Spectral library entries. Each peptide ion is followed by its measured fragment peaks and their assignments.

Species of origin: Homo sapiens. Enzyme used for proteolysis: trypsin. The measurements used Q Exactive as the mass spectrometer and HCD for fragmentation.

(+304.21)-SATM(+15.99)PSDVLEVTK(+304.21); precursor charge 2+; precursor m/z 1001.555
<peaks>
173.150/852;
179.170/892;
230.170/3526;
232.177/2009;
233.180/2883;
282.109/644 = internal-PSD-18;
300.119/2558 = internal-PSD;
305.214/4255 = whole tag;
322.240/843;
364.251/2312 = a1;
371.192/1107;
383.157/589;
388.288/1425;
392.246/6987 = b1;
399.187/1896 = internal-PSDV;
435.289/1560 = a2;
451.320/8022 = y1;
463.283/5355 = b2;
480.310/1061;
512.271/979 = internal-PSDVL;
520.304/1273;
536.336/2335 = a3;
546.320/1282 = b3-18;
551.364/718;
552.367/10000 = y2;
563.326/706;
564.331/9792 = b3;
619.375/1056;
621.390/564;
629.357/1213;
641.313/1495 = internal-PSDVLE;
647.368/5684 = b4-64;
651.436/5654 = y3;
693.358/931 = b4-18;
711.366/4236 = b4;
740.383/813;
762.470/663 = y4-18;
780.478/4736 = y4;
831.447/706 = b6-64;
893.562/3054 = y5;
946.480/6052 = b7-64;
960.548/1032;
969.054/700;
969.555/5918 = precursor-64^2;
992.630/2656 = y6;
1010.476/2065 = b7;
1045.548/3288 = b8-64;
1107.655/988 = y7;
1109.546/1137 = b8;
1130.632/659;
1158.631/2574 = b9-64;
1222.629/556 = b9;
1287.674/3600 = b10-64;
1289.733/819;
1291.744/3872 = y9;
1348.762/1761;
1351.676/864 = b10;
1374.783/1006 = y10-64;
1386.744/1882 = b11-64;
1487.789/578 = b12-64;
1759.960/605;
1776.971/2307;
1777.972/2823;
1782.991/2390
</peaks>
Estimated confidence: almost certain, 99%

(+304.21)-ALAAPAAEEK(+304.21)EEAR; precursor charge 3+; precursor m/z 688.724
<peaks>
110.071/1171;
112.087/869 = imm(R-17);
136.076/1005;
141.102/1190 = internal-AP-28;
143.118/3632;
147.089/1095;
158.092/1183 = y1-17;
159.092/785;
169.097/1895 = internal-AP;
175.119/5459 = y1;
185.128/1027 = internal-LA;
188.139/1082;
218.125/1178;
221.129/895;
230.170/4746;
233.180/998;
240.134/1673 = internal-AAP;
246.156/7047 = y2;
299.171/848;
303.214/868;
305.213/3949 = whole tag;
321.208/1670;
348.256/2301 = a1;
375.198/2542 = y3;
375.249/864;
376.251/9577 = b1;
388.287/1432;
451.320/1863;
461.341/901 = a2;
489.335/6359 = b2;
508.341/1007;
532.376/805 = a3;
560.372/9227 = b3;
603.415/790 = a4;
631.409/8847 = b4;
717.380/2687 = y10^2;
752.900/1458 = y11^2;
844.963/1117 = y13^2;
936.544/1270 = y5;
952.513/1602;
953.518/2579;
954.020/3732;
1065.586/1125 = y6;
1259.618/815;
1265.669/1180 = y8;
1275.628/1325;
1276.634/1611;
1277.635/2329;
1336.702/1455 = y9;
1348.675/818;
1416.725/1136 = y10-17;
1420.713/897;
1433.755/10000 = y10;
1504.791/3024 = y11;
1532.795/925;
1575.832/2770 = y12;
1678.873/825;
1688.910/787 = y13;
1732.881/768;
1743.881/2065;
1747.905/2616;
1749.910/3626;
1751.914/4345;
1779.906/985
</peaks>
Estimated confidence: almost certain, 99%